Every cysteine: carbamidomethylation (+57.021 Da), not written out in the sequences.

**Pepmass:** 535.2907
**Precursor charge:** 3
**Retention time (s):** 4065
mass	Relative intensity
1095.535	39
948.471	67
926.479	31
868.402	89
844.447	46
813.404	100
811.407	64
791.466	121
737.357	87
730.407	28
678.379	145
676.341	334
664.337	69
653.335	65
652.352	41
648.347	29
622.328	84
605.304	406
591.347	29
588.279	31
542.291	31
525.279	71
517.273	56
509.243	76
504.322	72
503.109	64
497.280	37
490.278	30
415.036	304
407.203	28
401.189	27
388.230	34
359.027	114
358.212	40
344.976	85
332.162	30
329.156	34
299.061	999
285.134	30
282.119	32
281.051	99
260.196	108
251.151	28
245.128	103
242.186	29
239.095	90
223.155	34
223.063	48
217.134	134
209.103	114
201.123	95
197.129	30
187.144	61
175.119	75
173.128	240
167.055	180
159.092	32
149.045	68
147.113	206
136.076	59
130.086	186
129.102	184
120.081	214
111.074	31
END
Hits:
- RGYLDAHISSPFLK | 99%
Modifications: none
Chemical formula: C74H114N20O20
Calculated mass: 1602.8518 Da
Precursor mass error: -1.0 ppm
Explained intensity: 37%
Bond coverage: 9 of 13
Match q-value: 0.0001
Residues whose order the peaks leave open: R1-L4, P11-F12
Interpreted peaks: 120.081: imm F, 129.102: y(1)-H2O, 130.086: y(1)-NH3, 136.076: imm Y, 147.113: y(1), 242.186: y(2)-H2O, 260.196: y(2), 332.162: internal SPF, 358.212: internal PFL, 407.203: b(7)++, 490.278: b(4), 504.322: y(4), 588.279: b(5)-NH3, 591.347: y(5), 605.304: b(5), 648.347: a(6), 676.341: b(6), 678.379: y(6), 791.466: y(7), 813.404: b(7), 926.479: b(8)

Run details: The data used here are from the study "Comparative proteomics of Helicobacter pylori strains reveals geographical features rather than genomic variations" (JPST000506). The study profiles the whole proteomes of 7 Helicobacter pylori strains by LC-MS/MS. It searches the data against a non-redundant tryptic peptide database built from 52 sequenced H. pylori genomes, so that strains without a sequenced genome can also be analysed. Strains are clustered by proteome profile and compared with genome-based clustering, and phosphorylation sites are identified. Digestion was done with trypsin.